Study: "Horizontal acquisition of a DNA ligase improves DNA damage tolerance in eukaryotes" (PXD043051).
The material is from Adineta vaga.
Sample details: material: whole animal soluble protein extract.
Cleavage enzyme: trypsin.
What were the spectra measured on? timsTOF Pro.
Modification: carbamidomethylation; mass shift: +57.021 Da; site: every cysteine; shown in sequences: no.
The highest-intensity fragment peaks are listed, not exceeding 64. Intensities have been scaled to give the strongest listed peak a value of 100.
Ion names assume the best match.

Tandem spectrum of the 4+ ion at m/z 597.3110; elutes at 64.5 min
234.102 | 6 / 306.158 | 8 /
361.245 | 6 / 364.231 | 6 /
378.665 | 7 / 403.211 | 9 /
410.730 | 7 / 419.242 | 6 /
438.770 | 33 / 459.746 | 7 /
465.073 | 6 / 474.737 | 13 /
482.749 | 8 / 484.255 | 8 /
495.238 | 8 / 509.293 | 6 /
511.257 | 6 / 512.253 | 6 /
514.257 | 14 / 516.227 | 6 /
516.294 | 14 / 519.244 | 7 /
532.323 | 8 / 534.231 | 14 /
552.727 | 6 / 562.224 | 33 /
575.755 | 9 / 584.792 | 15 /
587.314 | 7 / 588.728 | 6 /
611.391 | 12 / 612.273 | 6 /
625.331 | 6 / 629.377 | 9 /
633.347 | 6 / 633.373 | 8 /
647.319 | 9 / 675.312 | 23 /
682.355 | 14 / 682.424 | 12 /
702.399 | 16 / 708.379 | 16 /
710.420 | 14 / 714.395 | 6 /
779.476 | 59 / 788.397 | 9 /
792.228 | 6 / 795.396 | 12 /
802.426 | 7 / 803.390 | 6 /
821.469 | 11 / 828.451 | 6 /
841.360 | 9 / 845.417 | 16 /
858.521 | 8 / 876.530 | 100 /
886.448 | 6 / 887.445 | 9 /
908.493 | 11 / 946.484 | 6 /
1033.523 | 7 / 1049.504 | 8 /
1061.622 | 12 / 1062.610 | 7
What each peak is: 361.25 y3; 611.39 y5; 682.42 y6; 779.48 y7; 876.53 y8; 438.77 y8^2; 1061.62 y10; 562.22 b5; 675.31 b6; 788.40 b7; 845.42 b8; 1049.50 b10; 858.52 y8-H2O; 587.31 y11-NH3^2; 534.23 a5; 647.32 a6; 306.16 PAH internal; 403.21 PPAH internal; 419.24 PAHL internal; 516.29 PPAHL internal; 532.32 PAHLL internal; 629.38 PPAHLL internal; 633.37 PAHLLT internal
Match: YSSSHIIGFGFEGQPPAHLLTK
Estimated probability: 99%
Theoretical neutral mass: 2385.2117 Da; Precursor mass error: +1.3 ppm; Intensity explained: 55%; Bonds covered: 11 of 21